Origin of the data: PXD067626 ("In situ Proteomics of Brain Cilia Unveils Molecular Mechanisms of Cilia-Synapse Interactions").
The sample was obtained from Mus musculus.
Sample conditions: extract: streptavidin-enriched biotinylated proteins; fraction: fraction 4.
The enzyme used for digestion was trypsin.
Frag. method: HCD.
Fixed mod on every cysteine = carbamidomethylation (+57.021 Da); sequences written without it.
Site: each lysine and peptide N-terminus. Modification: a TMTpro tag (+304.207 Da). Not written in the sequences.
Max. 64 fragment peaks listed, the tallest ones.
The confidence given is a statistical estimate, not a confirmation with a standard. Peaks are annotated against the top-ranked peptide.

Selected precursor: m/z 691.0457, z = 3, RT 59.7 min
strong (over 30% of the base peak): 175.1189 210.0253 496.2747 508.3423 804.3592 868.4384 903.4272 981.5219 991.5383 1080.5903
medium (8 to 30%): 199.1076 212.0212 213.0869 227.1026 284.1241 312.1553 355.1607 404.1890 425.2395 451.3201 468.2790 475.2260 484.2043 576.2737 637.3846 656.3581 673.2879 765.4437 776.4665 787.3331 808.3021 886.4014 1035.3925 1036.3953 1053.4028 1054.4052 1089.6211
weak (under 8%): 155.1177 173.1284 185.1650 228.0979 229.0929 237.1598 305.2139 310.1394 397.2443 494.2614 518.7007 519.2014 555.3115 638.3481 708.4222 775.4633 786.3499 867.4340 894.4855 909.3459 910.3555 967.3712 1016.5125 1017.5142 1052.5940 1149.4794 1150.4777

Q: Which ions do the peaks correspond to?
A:
451.3201: y1
508.3423: y2
637.3846: y3
708.4222: y4
765.4437: y5
894.4855: y6
991.5383: y7
496.2747: y7^2
468.2790: b1
555.3115: b2
656.3581: b3
868.4384: b5
981.5219: b6
1080.5903: b7
638.3481: b3-18
1052.5940: a7
199.1076: int(TP)
213.0869: int(PD)
227.1026: int(PE)
284.1241: int(PEG)
355.1607: int(PEGA)
425.2395: int(PDLV)
484.2043: int(PEGAE)
305.2139: tag ion

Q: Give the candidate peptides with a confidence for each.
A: YSTPDLVPEGAEGK
ID confidence: 99%

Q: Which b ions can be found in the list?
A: b1, b2, b3, b5, b6 and b7.

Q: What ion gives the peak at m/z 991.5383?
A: The peak at m/z 991.5383 is the ion y7, which here means the last 7 residues (PEGAEGK), charge 1+.

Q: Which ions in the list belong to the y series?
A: y1, y2, y3, y4, y5, y6 and y7.